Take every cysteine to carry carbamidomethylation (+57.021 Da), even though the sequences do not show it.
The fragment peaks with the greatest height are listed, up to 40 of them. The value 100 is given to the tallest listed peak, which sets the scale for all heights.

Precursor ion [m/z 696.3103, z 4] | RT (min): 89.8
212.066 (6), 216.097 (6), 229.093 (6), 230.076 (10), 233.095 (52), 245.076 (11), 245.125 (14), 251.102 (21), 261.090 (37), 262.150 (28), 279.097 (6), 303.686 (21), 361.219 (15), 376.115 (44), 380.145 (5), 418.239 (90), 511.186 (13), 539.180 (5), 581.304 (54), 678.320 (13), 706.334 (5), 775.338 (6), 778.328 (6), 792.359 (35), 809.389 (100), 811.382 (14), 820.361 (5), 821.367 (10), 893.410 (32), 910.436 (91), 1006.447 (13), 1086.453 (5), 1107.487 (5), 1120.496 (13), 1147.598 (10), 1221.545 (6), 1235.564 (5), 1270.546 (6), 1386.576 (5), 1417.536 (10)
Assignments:
mz,ion
262.150,y2 +SR
361.219,y3 +V
418.239,y4 +G
581.304,y5 +Y
809.389,y7 +NN
910.436,y8 +T
261.090,b2 +ME
376.115,b3 +D
539.180,b4 +Y
245.125,y2-NH3
678.320,y6-NH3
792.359,y7-NH3
893.410,y8-NH3
1235.564,y11-NH3
233.095,a2
511.186,a4
216.097,internal TN
229.093,internal NN
230.076,internal DN
245.076,internal ED
251.102,internal DY-CO
279.097,internal DY
380.145,internal DYT
Hits:
1. MEDYTGQDYKDAIDNLTNNYGVSR - 0.90
PTMs: none | Explained intensity: 83% | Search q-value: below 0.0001 | Neutral mass: 2781.212 Da

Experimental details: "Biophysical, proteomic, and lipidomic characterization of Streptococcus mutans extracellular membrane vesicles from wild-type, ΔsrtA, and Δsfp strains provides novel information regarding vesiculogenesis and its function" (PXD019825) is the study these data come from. Organism: Streptococcus mutans serotype C. Sample conditions: material: cytoplasmic membrane; medium: Terleckyj defined medium; genotype: wild type. Cleaved with trypsin. The experiment used Q Exactive HF as its mass spectrometer.